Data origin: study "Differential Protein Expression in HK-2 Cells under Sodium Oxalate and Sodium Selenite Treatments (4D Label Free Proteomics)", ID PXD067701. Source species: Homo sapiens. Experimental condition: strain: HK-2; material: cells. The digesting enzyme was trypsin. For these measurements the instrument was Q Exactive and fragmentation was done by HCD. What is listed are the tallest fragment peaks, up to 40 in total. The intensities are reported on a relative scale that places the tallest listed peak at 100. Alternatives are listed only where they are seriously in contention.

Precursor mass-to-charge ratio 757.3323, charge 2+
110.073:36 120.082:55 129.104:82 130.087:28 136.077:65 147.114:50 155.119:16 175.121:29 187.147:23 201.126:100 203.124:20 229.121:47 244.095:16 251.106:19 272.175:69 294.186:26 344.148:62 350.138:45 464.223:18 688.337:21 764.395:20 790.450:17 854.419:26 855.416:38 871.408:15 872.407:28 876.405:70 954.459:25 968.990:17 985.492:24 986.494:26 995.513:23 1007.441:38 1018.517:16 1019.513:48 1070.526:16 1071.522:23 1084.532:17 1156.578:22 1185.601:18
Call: DLDYMGMSSGFYK (confidence 99%)
PTMs: none
Molecular formula: C67H96N14O22S2
Calculated monoisotopic mass: 1512.6265 Da
Error: +15.5 ppm
Bonds covered: 6 of 12
Protein: Tryptophan--tRNA ligase, cytoplasmic (WARS1, P23381)
Location: 237-249
Species: Homo sapiens
Cleavage: one end was not made by the enzyme
Order not fixed by the main ion series: D1-L2, G6-M7, S8-Y12
Assigned peaks: 147.114: y1; 688.337: y6; 876.405: y8; 1007.441: y9; 229.121: b2; 344.148: b3; 129.104: y1-H2O; 130.087: y1-NH3; 201.126: a2; 120.082: imm(F); 136.077: imm(Y)